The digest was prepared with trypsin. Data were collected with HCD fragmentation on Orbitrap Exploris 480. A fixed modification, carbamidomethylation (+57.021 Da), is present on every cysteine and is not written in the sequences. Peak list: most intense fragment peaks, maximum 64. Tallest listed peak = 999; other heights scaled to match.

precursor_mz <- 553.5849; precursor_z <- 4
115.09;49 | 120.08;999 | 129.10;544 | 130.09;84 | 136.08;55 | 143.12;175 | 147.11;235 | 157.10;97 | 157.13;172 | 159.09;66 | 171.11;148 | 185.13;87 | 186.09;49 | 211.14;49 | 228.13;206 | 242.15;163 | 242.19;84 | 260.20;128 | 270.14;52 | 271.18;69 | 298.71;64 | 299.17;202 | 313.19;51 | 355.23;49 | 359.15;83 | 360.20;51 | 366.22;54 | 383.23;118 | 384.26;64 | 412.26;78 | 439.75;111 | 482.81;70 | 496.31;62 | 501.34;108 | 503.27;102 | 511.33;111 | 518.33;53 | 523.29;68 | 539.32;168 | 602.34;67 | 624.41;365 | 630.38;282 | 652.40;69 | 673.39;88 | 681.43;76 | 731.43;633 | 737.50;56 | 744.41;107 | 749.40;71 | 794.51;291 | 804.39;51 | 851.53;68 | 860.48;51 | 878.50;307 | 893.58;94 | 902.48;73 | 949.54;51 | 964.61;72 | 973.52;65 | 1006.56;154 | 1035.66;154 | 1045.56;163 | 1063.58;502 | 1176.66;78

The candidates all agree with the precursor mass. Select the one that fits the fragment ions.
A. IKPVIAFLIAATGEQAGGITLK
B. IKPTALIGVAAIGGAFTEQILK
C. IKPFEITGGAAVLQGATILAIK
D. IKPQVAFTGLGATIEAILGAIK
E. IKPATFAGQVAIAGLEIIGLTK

IKPTALIGVAAIGGAFTEQILK, candidate B. How many b and y ions match? 4 for A, 22 for B, 3 for C, 4 for D and 3 for E.

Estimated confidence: 0.99
Fragment annotation: y1 = 147.11, y2 = 260.20, y4 = 501.34, y5 = 630.38, y6 = 731.43, y6 2+ = 366.22, y7 = 878.50, y7 2+ = 439.75, y8 = 949.54, y9 = 1006.56, y10 = 1063.58, y11 = 1176.66, b2 = 242.19, b5 = 511.33, b6 = 624.41, b7 = 737.50, b8 = 794.51, b9 = 893.58, b10 = 964.61, b10 2+ = 482.81, b11 = 1035.66, b11 2+ = 518.33, y1-H2O = 129.10, y1-NH3 = 130.09, y7-H2O = 860.48, y10-H2O = 1045.56, y10-H2O 2+ = 523.29, int IG-CO = 143.12, int GV = 157.10, int AL-CO = 157.13, int IG = 171.11, int AL = 185.13, int GGA = 186.09, int GVA = 228.13, int QI = 242.15, int PTA = 270.14, int GVAA = 299.17, int AAIG = 313.19, int QIL = 355.23, int TEQ = 359.15, int PTAL = 383.23, int PTALI = 496.31, F immonium = 120.08